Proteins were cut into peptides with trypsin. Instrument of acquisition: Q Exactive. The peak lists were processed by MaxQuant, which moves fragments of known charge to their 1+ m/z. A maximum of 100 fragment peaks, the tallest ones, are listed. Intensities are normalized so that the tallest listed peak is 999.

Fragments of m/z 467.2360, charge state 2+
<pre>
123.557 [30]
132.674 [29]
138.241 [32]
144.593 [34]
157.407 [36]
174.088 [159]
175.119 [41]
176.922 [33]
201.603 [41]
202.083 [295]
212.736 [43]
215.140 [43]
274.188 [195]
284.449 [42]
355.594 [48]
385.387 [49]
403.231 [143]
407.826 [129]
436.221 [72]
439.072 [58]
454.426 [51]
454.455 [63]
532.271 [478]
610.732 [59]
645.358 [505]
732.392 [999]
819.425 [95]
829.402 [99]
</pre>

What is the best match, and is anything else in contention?
NSSLEEVR, 99%

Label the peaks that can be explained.
a2 = 174.088 | y1 = 175.119 | b2 = 202.083 | y2 = 274.188 | y3 = 403.231 | y4 = 532.271 | y5 = 645.358 | y6 = 732.392 | y7 = 819.425